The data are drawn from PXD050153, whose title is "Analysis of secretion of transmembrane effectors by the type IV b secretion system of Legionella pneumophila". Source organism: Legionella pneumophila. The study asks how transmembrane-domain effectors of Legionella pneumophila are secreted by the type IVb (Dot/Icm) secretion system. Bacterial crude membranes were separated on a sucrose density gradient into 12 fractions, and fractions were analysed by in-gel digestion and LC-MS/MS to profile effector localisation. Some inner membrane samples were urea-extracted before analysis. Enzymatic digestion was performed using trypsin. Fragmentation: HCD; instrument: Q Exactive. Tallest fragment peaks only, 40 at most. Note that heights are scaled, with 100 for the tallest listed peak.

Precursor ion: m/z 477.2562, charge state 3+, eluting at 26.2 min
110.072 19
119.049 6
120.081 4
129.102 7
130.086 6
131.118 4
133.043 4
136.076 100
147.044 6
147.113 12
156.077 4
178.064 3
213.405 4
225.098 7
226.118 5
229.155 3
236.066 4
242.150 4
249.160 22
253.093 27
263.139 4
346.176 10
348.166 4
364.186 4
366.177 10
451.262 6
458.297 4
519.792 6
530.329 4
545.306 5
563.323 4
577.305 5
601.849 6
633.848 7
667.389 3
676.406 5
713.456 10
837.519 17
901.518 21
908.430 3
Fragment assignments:
- y1, 147.11
- y5, 563.32
- y6, 676.41
- y8, 901.52
- y8^2, 451.26
- y9^2, 519.79
- y10^2, 577.31
- y11^2, 633.85
- y1-H2O, 129.10
- y1-NH3, 130.09
- y2-NH3, 229.16
- y8-CH4SO, 837.52
- y10-CH4SO^2, 545.31
- y11-CH4SO^2, 601.85
- a2, 249.16
- a3, 364.19
- internal-DH-CO, 225.10
- internal-PQ, 226.12
- internal-QL, 242.15
- internal-DH, 253.09
- internal-LDH, 366.18
- H immonium, 110.07
- Y immonium, 136.08
Candidate: YLDHPQLGM[+15.9949]LVK
Confidence in the match: 99%
Other contenders: none close
Modified residues: oxidation on M9 | Chemical formula: C65H104N16O18S | Cleavage: one end was not made by the enzyme